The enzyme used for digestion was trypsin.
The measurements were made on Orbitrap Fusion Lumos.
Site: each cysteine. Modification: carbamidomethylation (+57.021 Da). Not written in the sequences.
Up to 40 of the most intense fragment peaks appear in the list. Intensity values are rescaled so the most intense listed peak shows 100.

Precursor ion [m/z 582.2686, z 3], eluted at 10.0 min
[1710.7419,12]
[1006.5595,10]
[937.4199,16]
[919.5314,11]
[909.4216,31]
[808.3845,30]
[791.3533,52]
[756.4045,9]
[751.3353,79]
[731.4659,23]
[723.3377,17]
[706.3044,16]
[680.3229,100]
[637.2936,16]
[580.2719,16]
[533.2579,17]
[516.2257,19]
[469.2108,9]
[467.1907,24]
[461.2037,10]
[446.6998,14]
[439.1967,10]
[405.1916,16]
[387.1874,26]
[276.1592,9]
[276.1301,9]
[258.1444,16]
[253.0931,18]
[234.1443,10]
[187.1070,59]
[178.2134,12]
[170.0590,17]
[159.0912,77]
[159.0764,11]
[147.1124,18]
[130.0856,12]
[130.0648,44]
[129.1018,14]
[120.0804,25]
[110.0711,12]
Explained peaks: y1 +K at 147.1124, y2 +E at 276.1592, y3 +E at 405.1916, y4 +Q at 533.2579, y5 +F at 680.3229, y6 +Q at 808.3845, b4 at 467.1907, b5 +L at 580.2719, b6 +G at 637.2936, b7 +N at 751.3353, b8 +W at 937.4199, b8^2 at 469.2108, y1-H2O at 129.1018, y1-NH3 at 130.0856, y2-H2O at 258.1444, y3-H2O at 387.1874, y4-NH3 at 516.2257, y6-NH3 at 791.3533, a2 at 187.1070, a4 at 439.1967, a7 at 723.3377, a8 at 909.4216, int DH at 253.0931, imm H at 110.0711, imm F at 120.0804, imm W at 159.0912
Candidates, best first:
#1 DVDHLGNWQFQEEK (prob. 0.99)
PTMs: none
Formula: C77H109N21O26
Theoretical neutral mass: 1743.7853 Da
Explained intensity: 78%
Backbone bonds with an ion: 10 of 13
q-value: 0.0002
Neutral mass: 1743.784 Da
Order not fixed by the main ion series: D1-H4